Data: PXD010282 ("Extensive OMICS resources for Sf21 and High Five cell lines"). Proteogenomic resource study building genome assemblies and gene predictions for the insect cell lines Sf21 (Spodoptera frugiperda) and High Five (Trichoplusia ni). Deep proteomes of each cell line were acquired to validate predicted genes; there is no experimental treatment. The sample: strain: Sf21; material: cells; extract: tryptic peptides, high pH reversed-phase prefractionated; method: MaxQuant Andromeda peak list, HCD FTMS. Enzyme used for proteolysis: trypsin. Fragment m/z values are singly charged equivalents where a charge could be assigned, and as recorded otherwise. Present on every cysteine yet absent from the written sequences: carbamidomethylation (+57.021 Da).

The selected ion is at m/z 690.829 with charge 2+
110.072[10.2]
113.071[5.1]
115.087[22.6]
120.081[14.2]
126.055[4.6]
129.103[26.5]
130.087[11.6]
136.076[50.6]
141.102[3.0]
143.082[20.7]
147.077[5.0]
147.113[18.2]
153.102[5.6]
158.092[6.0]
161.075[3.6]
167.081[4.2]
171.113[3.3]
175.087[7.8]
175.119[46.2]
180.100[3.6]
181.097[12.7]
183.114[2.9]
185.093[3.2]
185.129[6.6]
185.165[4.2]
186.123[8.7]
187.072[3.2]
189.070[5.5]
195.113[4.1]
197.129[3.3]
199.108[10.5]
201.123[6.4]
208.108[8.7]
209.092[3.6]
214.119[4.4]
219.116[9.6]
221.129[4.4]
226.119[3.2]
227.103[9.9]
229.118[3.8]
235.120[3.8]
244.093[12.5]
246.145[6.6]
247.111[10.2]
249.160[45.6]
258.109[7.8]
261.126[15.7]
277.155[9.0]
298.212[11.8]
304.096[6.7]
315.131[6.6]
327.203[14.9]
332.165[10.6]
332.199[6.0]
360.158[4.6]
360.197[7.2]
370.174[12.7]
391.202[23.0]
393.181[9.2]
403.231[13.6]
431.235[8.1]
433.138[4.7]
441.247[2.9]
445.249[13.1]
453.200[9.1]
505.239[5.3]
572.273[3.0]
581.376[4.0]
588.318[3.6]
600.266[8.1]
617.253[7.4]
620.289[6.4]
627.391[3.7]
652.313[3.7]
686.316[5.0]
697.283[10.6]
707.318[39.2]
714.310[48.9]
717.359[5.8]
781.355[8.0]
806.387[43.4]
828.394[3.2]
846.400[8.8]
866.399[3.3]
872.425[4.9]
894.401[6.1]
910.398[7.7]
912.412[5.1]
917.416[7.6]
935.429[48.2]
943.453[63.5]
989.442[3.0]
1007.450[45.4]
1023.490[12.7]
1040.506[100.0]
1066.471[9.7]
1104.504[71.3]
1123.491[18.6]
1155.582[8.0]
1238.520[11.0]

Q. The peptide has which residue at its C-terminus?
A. Lysine (K)

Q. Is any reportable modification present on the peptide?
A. Yes, record oxidation on M10.

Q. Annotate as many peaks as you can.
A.
* 120.081 = imm. F
* 129.103 = y1-H2O
* 130.087 = y1-NH3
* 136.076 = imm. Y
* 147.113 = y1
* 249.160 = a2
* 277.155 = b2
* 327.203 = y3-CH4SO
* 391.202 = y3
* 441.247 = y4-CH4SO
* 453.200 = int(PPEE)
* 588.318 = y5-CH4SO
* 600.266 = int(PPEEF)
* 617.253 = int(PEEFN)
* 652.313 = y5
* 714.310 = int(PPEEFN)
* 717.359 = y6-CH4SO
* 781.355 = y6
* 846.400 = y7-CH4SO
* 910.398 = y7
* 943.453 = y8-CH4SO
* 989.442 = y8-H2O
* 1007.450 = y8
* 1040.506 = y9-CH4SO
* 1104.504 = y9

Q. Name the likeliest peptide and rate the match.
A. YIPPEEFNPM(ox)K
Confidence: very strong

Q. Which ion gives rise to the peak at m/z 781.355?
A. m/z 781.355 = y6; the last 6 residues (EFNPMK), charge 1+.

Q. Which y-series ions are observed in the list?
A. y1, y3, y5, y6, y7, y8 and y9.